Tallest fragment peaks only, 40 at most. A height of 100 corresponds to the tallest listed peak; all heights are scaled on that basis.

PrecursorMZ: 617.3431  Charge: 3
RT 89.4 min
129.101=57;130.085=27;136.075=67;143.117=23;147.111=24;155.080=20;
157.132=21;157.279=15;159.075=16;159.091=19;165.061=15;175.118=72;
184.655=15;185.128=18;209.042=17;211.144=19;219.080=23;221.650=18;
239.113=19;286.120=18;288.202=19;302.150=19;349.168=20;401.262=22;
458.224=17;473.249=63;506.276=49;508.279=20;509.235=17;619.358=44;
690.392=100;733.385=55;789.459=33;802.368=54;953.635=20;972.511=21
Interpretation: KFGSEALLGSAVALSMIR
Reliability: probable
Calculated mass: 1849.0132 Da
Matched intensity: 36%
Bond coverage: 7 of 17
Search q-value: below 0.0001
Protein match: Toluene transporter subunit: membrane component of ABC superfamily (yrbE, A0A0K2G968)
Protein positions: 79-96
Taxon: Nitrospira moscoviensis
Precursor neutral mass: 1849.007 Da
Identified fragments:
129.101=57 n/a;130.085=27 n/a;136.075=67 n/a;143.117=23 n/a;147.111=24 n/a;155.080=20 n/a;
157.132=21 n/a;157.279=15 n/a;159.075=16 n/a;159.091=19 n/a;165.061=15 n/a;175.118=72 y1;
184.655=15 n/a;185.128=18 n/a;209.042=17 n/a;211.144=19 n/a;219.080=23 n/a;221.650=18 n/a;
239.113=19 n/a;286.120=18 n/a;288.202=19 y2;302.150=19 n/a;349.168=20 n/a;401.262=22 n/a;
458.224=17 n/a;473.249=63 n/a;506.276=49 y4;508.279=20 n/a;509.235=17 n/a;619.358=44 y5;
690.392=100 y6;733.385=55 b7;789.459=33 y7;802.368=54 n/a;953.635=20 n/a;972.511=21 b10-H2O

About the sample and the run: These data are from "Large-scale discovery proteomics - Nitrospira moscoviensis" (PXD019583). The sample was taken from Nitrospira moscoviensis. Enzyme used for proteolysis: trypsin. Instrument for these spectra: Q Exactive.